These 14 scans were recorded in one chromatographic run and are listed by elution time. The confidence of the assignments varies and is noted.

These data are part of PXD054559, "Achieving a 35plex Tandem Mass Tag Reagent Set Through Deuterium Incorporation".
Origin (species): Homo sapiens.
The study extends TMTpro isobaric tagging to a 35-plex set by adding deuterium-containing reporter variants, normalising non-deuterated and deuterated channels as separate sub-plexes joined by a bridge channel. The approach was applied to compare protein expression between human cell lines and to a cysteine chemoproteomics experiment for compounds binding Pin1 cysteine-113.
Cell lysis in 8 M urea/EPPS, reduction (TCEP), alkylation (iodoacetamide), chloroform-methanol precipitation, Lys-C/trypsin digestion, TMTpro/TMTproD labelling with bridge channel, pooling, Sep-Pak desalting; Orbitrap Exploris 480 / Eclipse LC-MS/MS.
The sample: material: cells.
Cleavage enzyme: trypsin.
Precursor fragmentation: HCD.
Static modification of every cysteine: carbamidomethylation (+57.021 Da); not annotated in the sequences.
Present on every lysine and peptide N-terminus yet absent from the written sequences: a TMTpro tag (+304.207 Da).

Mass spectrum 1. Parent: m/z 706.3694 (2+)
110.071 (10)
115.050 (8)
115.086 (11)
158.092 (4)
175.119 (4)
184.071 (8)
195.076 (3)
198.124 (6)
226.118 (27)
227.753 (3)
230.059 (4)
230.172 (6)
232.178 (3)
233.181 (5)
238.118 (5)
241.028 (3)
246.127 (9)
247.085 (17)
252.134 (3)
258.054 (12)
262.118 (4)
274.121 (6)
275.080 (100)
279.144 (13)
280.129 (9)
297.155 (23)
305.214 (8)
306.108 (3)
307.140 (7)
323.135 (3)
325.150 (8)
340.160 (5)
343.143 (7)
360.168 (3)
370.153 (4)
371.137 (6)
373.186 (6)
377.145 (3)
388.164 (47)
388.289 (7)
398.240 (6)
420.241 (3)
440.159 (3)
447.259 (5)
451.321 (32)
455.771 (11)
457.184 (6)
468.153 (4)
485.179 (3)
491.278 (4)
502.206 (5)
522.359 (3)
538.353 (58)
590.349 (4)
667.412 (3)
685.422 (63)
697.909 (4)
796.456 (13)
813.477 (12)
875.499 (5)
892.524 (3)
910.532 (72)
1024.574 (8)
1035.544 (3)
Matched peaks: none made
Likeliest peptide: unassigned
Observed mass: 1410.724 Da

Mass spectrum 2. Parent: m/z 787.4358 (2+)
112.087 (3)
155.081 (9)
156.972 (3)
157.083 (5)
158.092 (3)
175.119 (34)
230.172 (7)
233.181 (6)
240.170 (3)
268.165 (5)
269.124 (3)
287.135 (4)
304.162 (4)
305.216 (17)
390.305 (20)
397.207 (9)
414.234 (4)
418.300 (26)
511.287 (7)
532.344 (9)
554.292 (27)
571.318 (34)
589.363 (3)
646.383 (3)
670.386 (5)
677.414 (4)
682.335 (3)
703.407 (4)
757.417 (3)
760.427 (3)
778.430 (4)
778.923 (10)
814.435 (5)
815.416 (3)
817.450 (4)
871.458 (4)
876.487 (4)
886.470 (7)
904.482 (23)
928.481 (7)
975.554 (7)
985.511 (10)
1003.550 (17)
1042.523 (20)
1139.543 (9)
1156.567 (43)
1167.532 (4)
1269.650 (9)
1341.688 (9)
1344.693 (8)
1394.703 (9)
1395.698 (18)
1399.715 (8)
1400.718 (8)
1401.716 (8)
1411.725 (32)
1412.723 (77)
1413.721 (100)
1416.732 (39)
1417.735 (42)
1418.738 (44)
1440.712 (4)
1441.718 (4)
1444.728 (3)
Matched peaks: none made
Likeliest peptide: none found
Observed mass: 1572.857 Da

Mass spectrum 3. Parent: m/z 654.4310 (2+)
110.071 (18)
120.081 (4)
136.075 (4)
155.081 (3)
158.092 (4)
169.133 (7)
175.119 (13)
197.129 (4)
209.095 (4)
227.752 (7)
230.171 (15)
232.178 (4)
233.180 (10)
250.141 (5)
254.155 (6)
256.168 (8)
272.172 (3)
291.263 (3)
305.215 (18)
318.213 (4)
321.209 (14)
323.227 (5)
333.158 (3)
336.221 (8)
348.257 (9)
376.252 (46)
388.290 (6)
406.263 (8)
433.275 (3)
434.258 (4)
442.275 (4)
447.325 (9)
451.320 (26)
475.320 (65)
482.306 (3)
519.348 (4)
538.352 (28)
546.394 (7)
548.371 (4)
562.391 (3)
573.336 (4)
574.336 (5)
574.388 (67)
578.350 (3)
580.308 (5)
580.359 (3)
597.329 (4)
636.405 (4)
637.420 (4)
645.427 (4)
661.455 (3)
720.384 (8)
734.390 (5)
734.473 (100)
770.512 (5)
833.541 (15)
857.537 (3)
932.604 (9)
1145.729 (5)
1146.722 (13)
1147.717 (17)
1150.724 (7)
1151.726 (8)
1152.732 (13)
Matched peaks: y1 +K 451.320; y2 +S 538.352; y3 +V 637.420; y4 +P 734.473; y5 +V 833.541; y6 +V 932.604; b1 +A 376.252; b2 +V 475.320; b3 +V 574.388; b5 +PV 770.512; b6 +S 857.537; a1 348.257; a2 447.325; a3 546.394; precursor-H2O++ 645.427; internal-VP-CO 169.133; internal-VP 197.129; cleaved tag 305.215
Likeliest peptide: AVVPVSK 0.85
Bond coverage: 6 of 6; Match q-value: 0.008; Observed mass: 1306.847 Da

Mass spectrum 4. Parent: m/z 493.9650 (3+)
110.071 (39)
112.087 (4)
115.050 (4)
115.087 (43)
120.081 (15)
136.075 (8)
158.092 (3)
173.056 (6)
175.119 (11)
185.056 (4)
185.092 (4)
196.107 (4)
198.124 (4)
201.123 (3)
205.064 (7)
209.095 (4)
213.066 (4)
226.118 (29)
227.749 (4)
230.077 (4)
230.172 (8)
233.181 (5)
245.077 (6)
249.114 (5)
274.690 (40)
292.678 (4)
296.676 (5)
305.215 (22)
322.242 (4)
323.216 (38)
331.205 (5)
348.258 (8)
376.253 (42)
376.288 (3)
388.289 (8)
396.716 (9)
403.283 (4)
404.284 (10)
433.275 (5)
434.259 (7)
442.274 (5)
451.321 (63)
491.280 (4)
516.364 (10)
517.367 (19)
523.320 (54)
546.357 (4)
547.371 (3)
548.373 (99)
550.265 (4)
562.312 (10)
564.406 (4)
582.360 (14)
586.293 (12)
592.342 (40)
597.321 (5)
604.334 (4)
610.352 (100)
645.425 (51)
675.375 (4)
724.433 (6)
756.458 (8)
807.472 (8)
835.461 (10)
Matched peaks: y1 +K 451.321; y2 +P 548.373; y2++ 274.690; y3 +P 645.425; y3++ 323.216; b1 +A 376.253; b2 +F 523.320; b3 +S 610.352; b5 +PQ 835.461; y4-NH3 756.458; b3-H2O 592.342; a1 348.258; a3 582.360; a5 807.472; internal-SP 185.092; internal-PQ-CO 198.124; internal-PQ 226.118; imm. F 120.081; cleaved tag 305.215
Likeliest peptide: AFSPQPPK 0.85
Bond coverage: 6 of 7; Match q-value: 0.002; Observed mass: 1478.873 Da

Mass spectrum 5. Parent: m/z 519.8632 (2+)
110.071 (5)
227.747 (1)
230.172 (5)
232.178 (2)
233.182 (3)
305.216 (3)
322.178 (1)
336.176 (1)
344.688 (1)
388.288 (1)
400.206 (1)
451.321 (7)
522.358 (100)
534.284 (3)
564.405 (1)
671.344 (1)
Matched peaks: none made
Likeliest peptide: not identified
Observed mass: 1037.712 Da

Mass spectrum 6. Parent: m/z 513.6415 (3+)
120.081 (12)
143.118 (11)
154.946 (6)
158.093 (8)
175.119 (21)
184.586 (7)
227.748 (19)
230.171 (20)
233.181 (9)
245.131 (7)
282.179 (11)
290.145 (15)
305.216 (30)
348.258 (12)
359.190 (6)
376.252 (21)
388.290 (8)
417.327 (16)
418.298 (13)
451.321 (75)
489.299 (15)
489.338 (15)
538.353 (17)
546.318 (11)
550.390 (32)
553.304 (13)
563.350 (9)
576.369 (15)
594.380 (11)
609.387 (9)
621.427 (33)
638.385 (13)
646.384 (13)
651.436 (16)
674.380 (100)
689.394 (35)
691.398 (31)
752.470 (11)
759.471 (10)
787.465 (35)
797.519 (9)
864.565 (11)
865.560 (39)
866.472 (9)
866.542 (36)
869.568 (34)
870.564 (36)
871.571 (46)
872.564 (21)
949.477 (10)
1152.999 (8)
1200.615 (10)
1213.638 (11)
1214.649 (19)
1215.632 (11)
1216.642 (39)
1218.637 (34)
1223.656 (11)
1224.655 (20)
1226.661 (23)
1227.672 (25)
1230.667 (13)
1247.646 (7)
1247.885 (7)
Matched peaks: none made
Likeliest peptide: no peptide assigned
Observed mass: 1537.903 Da

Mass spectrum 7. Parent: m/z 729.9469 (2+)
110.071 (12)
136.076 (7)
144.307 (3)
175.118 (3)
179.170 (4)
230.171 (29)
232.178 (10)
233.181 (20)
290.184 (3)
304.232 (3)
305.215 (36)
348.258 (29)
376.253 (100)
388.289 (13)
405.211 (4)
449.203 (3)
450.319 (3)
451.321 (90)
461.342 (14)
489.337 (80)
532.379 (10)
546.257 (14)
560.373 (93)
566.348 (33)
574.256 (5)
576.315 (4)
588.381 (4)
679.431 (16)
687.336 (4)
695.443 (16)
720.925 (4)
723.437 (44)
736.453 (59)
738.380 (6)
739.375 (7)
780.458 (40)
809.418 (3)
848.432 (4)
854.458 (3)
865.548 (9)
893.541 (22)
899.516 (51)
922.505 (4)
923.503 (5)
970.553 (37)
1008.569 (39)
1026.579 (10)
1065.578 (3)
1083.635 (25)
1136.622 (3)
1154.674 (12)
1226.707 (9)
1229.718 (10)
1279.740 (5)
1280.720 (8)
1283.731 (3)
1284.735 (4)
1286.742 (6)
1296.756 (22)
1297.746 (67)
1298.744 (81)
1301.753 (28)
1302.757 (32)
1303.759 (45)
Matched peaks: none made
Likeliest peptide: no peptide assigned
Observed mass: 1457.879 Da

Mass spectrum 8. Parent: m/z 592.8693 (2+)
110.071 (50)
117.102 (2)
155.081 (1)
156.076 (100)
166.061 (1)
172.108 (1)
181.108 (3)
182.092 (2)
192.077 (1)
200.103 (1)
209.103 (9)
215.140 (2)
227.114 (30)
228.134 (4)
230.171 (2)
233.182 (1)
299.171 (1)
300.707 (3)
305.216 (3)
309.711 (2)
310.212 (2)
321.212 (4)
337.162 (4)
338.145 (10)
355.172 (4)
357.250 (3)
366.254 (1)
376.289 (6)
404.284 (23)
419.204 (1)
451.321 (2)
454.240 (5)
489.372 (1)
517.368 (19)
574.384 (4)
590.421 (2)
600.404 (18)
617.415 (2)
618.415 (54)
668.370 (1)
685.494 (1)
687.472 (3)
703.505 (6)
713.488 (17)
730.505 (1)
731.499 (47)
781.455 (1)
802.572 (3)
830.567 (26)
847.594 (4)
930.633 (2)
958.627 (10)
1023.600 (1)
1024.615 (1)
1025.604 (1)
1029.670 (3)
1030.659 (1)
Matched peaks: y6 668.370; y7 +L 781.455; b1 +V 404.284; b2 +L 517.368; b4 +VP 713.488; y4-H2O 454.240; a1 376.289; a2 489.372; a4 685.494; cleaved tag 305.216
Likeliest peptide: VLVPPAER 0.30
Observed mass: 1183.724 Da

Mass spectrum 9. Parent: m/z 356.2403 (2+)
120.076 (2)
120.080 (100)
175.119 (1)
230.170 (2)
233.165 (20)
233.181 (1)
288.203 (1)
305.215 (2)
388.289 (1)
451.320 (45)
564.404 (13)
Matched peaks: none made
Likeliest peptide: not identified
Observed mass: 710.466 Da

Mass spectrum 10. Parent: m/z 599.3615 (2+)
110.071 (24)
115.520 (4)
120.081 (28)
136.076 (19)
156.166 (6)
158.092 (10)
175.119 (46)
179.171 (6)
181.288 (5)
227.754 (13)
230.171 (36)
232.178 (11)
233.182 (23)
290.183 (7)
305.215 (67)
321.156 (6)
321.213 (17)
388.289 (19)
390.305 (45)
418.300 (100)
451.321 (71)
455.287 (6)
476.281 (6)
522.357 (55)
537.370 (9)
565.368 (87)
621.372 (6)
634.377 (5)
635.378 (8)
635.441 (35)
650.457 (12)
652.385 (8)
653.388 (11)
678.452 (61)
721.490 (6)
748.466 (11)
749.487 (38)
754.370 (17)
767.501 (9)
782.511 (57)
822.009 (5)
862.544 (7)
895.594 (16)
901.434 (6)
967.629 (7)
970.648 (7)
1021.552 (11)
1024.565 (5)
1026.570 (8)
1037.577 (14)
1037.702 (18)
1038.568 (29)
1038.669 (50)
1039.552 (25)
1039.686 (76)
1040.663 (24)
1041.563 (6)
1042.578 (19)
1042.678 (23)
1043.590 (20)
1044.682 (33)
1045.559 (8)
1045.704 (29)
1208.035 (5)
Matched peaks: none made
Likeliest peptide: unassigned
Observed mass: 1196.708 Da

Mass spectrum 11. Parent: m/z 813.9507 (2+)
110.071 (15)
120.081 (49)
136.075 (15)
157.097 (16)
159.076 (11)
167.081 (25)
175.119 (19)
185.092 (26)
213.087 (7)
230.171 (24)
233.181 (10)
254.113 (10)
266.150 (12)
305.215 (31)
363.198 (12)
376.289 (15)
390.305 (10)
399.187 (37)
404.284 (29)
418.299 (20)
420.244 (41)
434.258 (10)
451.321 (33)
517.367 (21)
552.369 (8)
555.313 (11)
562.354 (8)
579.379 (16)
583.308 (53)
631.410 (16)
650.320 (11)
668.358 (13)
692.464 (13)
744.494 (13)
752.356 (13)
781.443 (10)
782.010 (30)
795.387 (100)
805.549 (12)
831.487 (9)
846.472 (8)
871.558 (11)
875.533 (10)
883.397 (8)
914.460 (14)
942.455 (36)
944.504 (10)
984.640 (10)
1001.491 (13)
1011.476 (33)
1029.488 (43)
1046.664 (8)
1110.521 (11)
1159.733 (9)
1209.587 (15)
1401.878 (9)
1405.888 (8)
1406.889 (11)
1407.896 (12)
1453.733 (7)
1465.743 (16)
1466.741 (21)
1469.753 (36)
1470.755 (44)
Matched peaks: y1 +R 175.119; y3 +ST 363.198; y6 +PYE 752.356; y7 +M 883.397; y9 +NI 1110.521; y10 +V 1209.587; b1 +L 418.299; b2 +V 517.367; b3 +N 631.410; b4 +I 744.494; b5 +M 875.533; a1 390.305; imm. Y 136.075; cleaved tag 305.215
Likeliest peptide: LVNIMPYESTR 0.80
Observed mass: 1625.887 Da

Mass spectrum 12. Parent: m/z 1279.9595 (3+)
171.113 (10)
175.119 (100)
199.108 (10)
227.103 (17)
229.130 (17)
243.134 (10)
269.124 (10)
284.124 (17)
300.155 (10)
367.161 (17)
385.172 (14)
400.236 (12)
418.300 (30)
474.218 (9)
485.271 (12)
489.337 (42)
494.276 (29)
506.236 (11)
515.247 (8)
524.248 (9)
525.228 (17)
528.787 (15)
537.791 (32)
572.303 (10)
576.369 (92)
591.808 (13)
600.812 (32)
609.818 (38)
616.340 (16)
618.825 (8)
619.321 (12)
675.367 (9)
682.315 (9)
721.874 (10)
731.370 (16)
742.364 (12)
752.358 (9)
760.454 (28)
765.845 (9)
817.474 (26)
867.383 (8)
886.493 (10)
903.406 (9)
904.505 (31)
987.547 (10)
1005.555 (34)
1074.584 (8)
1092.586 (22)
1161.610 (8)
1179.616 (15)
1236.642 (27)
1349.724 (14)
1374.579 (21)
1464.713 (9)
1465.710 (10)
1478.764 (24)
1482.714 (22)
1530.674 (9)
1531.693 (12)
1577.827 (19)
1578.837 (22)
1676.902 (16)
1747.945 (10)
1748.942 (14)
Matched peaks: none made
Likeliest peptide: not identified
Observed mass: 3836.857 Da

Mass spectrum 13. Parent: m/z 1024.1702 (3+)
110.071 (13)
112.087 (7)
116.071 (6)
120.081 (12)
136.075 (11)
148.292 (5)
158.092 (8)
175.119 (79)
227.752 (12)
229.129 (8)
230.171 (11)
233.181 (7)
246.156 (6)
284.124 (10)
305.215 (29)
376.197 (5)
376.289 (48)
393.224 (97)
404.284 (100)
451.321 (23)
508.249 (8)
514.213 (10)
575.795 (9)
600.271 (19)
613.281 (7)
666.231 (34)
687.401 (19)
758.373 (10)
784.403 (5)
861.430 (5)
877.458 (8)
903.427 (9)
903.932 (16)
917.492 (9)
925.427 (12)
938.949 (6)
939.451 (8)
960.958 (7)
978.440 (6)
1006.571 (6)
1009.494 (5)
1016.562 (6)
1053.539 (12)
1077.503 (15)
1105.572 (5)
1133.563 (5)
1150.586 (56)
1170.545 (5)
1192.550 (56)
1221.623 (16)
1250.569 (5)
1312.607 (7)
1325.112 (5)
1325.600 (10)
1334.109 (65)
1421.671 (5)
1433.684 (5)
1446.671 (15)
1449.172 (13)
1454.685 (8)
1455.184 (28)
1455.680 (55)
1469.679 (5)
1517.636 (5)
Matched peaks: none made
Likeliest peptide: unknown
Observed mass: 3069.489 Da

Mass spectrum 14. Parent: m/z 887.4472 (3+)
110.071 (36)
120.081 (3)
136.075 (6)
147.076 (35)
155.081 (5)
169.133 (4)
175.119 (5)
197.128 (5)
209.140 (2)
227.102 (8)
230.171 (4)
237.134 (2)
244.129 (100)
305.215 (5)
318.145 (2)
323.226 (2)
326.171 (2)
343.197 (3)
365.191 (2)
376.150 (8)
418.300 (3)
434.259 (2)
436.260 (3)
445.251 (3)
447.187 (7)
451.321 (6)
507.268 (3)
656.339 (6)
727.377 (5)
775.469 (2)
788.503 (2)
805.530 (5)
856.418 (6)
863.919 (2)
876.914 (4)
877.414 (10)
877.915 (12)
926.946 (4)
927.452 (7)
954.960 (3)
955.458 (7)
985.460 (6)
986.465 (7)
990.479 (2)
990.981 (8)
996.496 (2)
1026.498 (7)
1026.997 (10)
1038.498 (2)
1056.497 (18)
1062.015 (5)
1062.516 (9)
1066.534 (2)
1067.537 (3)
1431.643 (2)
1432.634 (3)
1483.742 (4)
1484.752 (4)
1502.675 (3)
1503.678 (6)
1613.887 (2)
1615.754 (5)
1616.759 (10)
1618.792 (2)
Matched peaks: none made
Likeliest peptide: not identified
Observed mass: 2659.320 Da